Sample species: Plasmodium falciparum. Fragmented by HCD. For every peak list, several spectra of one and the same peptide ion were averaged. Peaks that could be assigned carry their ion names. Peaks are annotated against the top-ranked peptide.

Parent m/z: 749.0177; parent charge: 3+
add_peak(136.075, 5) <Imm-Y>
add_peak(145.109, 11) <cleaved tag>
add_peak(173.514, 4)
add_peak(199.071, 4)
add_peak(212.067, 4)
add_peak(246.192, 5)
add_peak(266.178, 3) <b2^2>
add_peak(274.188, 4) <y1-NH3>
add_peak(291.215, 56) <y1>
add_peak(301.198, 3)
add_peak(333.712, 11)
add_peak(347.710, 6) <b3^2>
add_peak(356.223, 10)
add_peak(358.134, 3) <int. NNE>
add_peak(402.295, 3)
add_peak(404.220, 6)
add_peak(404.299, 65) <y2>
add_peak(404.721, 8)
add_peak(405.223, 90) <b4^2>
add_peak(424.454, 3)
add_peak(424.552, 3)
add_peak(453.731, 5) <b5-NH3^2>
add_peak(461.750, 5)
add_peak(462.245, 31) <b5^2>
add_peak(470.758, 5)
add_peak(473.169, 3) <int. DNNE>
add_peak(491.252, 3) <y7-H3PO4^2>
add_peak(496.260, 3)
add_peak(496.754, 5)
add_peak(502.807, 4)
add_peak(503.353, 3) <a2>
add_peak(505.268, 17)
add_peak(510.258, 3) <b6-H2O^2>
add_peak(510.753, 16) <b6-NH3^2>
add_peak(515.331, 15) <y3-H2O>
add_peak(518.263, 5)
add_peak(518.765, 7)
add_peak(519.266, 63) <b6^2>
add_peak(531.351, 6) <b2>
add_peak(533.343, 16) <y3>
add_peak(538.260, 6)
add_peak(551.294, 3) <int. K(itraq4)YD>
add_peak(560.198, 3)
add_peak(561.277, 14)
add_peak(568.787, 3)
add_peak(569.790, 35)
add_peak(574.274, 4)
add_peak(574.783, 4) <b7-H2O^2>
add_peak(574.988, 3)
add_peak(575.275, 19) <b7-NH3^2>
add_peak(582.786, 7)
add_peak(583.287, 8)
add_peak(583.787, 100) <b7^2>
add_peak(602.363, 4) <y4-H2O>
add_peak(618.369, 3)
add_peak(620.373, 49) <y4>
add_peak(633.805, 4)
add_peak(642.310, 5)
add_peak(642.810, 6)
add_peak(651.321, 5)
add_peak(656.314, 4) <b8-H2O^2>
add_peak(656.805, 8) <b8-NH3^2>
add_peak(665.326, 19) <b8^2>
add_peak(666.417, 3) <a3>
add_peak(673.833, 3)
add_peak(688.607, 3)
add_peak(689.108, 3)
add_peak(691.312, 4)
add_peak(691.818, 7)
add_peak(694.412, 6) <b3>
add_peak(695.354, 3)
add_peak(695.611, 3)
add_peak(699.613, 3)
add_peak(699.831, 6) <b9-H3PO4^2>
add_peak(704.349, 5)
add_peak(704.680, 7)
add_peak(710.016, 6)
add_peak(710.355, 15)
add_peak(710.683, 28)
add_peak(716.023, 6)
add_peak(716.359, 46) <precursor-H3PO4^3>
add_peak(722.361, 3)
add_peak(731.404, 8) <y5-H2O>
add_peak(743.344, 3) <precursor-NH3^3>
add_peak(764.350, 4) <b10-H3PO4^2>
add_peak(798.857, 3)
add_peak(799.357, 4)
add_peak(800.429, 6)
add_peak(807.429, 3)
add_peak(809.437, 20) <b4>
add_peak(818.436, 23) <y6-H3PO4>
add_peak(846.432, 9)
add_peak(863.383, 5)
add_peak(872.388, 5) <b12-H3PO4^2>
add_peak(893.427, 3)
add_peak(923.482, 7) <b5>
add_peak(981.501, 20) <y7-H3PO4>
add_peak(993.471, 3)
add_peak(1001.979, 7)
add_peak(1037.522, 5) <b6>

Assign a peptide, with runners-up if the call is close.
(itraq4)-NK(itraq4)YDNNEYS(ph)ESEIK(itraq4)
Probability: 0.99
Not ruled out: none

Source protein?
Protein DOP1 homolog PFC0245c (PFC0245c, O97239), residues 982 to 995.

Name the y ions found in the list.
y1, y2, y3 and y4.

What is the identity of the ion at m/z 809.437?
m/z 809.437 corresponds to b4, i.e. the first 4 residues (NKYD), charge 1+.

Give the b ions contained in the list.
b2, b3, b4, b5, b6, b7 and b8.